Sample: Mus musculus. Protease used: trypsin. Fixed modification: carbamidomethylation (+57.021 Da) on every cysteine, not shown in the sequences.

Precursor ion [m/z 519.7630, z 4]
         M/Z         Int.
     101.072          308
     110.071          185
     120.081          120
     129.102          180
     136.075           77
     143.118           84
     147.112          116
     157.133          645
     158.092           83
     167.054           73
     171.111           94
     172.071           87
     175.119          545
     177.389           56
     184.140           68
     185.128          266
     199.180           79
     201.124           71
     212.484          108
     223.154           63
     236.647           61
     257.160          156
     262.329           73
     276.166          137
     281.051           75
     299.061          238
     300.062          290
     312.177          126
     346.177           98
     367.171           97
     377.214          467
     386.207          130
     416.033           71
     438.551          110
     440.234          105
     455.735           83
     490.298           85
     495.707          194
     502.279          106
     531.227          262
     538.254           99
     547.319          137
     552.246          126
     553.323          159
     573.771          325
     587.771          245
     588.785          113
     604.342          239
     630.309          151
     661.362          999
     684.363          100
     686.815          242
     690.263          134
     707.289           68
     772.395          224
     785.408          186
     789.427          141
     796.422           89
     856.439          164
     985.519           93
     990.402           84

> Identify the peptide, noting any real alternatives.
GATHCYKGDIALQGGGLTTR
Reliability: 99%
Competing matches: none

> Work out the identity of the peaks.
661.36 y7 | 175.12 y1 | 377.21 y3 | 101.07 a2 | 587.77 b11²⁺ | 604.34 y6 | 772.40 y8-NH3 | 495.71 b9²⁺ | 110.07 imm H | 789.43 y8 | 276.17 y2 | 547.32 y5 | 690.26 b6 | 386.21 y8-H2O²⁺ | 552.25 b10²⁺ | 367.17 b4 | 171.11 internal-GL | 172.07 internal-GGG | 490.30 y4 | 990.40 b9 | 143.12 internal-GL-CO | 158.09 y1-NH3 | 136.08 imm Y | 236.65 y4-H2O²⁺
Likely interfering peptide: ALGNSEEATMLQHR, charge 3, m/z 519.59; its peaks: 185.13 b2 | 312.18 y2 | 440.23 y3 | 553.32 y4 | 684.36 y5 | 785.41 y6 | 856.44 y7